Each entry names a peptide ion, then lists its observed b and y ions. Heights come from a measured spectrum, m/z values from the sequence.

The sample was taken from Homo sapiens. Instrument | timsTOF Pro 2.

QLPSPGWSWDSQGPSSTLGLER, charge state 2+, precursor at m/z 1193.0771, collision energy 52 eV
304.162	87	y(2)+
426.235	6	b(4)+
587.351	100	y(5)+
688.399	37	y(6)+
766.388	66	b(7)+
775.431	41	y(7)+
959.516	35	y(9)+
1016.537	15	y(10)+
1039.500	33	b(9)+
1154.526	51	b(10)+
1231.628	65	y(12)+
1532.734	39	y(14)+
1619.766	45	y(15)+

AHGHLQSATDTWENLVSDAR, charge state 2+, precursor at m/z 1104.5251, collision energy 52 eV
266.125	59	b(3)+
448.215	31	y(4)+
644.326	54	b(6)+
802.395	34	b(8)+
903.443	54	b(9)+
903.453	100	y(8)+
1018.470	35	b(10)+
1190.580	46	y(10)+
1305.597	22	b(12)+
1406.655	35	y(12)+

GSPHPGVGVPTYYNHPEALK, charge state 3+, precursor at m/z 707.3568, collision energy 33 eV
533.247	49	b(6)+
557.329	90	y(5)+
666.833	100	y(11)++
694.388	75	y(6)+
782.371	72	b(15)++
788.405	78	b(9)+
808.431	59	y(7)+
871.449	16	y(16)++
971.495	72	y(8)+
986.505	62	b(11)+

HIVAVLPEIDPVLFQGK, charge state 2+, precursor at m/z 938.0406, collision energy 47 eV
251.150	56	b(2)+
332.193	100	y(3)+
350.219	60	b(3)+
421.256	67	b(4)+
479.261	52	y(4)+
520.324	37	b(5)+
592.345	35	y(5)+
633.408	41	b(6)+
788.466	77	y(7)+
859.504	59	b(8)+
903.493	37	y(8)+
972.588	14	b(9)+
1016.578	31	y(9)+
1087.615	72	b(10)+
1145.620	28	y(10)+
1242.673	39	y(11)+
1283.736	30	b(12)+
1355.757	23	y(12)+
1624.931	43	y(15)+

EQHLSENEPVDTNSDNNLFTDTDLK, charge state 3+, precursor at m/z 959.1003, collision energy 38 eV
375.224	48	y(3)+
395.167	39	b(3)+
476.271	45	y(4)+
508.251	20	b(4)+
532.736	45	b(9)++
582.270	3	b(10)++
591.298	30	y(5)+
690.307	37	b(12)++
691.825	78	y(12)++
692.346	100	y(6)+
748.847	36	y(13)++
790.845	88	b(14)++
799.371	44	y(14)++
838.369	16	b(7)+
839.415	62	y(7)+
848.358	26	b(15)++
952.499	18	y(8)+
954.945	24	y(17)++
962.401	15	b(17)++
967.412	28	b(8)+
1018.943	36	b(18)++
1019.466	22	y(18)++
1066.542	27	y(9)+
1163.533	7	b(10)+
1278.560	10	b(11)+
1308.552	27	b(23)++
1365.094	11	b(24)++
1382.643	4	y(12)+